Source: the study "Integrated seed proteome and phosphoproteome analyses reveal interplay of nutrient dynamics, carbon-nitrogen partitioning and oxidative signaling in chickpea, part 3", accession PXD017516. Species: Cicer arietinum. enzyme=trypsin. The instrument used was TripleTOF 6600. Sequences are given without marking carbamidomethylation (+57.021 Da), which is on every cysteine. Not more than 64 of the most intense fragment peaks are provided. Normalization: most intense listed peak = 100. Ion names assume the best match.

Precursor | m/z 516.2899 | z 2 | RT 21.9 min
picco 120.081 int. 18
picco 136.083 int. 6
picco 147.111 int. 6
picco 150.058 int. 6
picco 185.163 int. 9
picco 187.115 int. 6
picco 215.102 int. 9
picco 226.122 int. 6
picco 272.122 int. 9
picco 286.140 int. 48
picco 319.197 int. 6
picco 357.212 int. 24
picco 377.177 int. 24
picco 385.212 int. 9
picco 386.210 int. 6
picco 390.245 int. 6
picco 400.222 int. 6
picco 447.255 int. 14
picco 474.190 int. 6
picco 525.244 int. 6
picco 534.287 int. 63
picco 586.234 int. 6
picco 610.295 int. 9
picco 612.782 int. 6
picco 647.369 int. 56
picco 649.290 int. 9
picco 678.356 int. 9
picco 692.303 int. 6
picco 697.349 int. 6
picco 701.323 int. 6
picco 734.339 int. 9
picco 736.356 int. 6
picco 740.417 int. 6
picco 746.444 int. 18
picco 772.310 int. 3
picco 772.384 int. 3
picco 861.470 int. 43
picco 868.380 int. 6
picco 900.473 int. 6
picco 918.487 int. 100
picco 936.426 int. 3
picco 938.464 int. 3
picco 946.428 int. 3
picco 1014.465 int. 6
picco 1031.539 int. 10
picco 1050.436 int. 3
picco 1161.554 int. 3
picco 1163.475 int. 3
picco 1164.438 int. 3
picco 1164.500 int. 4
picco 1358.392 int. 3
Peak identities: y1 (147.111) | y3 (319.197) | y5 (447.255) | y6 (534.287) | y7 (647.369) | y8 (746.444) | y9 (861.470) | y10 (918.487) | b3 (286.140) | b4 (385.212) | y10-H2O (900.473) | a4 (357.212) | int(DV) (215.102) | int(GDV) (272.122)
Ranked matches:
* IGDVLSGATAK (confidence 99%)
Modified residues: none
Chemical formula: C44H78N12O16
Precursor mass error: -0.6 ppm
Backbone bonds with an ion: 8 of 10
Protein's organism: Cicer arietinum
Precursor neutral mass: 1030.565 Da